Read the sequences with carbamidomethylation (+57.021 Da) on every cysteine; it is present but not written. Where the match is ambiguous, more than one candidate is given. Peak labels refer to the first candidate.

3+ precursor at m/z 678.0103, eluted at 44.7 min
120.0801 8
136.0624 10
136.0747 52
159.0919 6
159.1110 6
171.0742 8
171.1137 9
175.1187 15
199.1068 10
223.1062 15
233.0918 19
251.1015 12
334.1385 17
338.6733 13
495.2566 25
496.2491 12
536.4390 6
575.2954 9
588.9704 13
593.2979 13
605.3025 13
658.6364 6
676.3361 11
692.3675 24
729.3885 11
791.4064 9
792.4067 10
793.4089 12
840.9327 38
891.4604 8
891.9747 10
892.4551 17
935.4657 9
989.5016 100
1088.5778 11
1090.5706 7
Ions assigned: y1 = 175.1187, y5 = 605.3025, y7 = 791.4064, y8 = 892.4551, y9 = 989.5016, y9^2+ = 495.2566, y10 = 1088.5778, y13^2+ = 692.3675, y15^2+ = 792.4067, y16^2+ = 840.9327, y17^2+ = 891.4604, b2 = 251.1015, b2-18 = 233.0918, b3-18 = 334.1385, a2 = 223.1062, int(AV) = 171.1137, int(TP) = 199.1068, int(PSLASH) = 593.2979, Imm-Y = 136.0747
What it could be: {"YSTPSLASHVPTSVMEAVR": "99%"}
Elemental formula: C88H142N24O29S | Error: -0.2 ppm | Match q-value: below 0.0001 | From protein: E3 ubiquitin-protein ligase hecd-1 (hecd-1, V6CLA2) | Protein positions: 1514-1532 | Species: Caenorhabditis elegans | Order not shown by the fragments: Y1-S2, S5-L6, A7-H9, S13-V14, M15-V18

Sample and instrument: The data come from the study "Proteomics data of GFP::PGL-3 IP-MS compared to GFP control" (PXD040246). Species of origin: Caenorhabditis elegans. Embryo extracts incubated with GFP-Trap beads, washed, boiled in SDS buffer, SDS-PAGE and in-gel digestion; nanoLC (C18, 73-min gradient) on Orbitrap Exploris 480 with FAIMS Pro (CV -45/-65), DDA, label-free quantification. Experimental condition: material: embryos; treatment: heat stress (26 °C); extract: GFP-Trap immunoprecipitation. Protein digestion was performed with trypsin. Instrument: Orbitrap Exploris 480; fragmentation: HCD.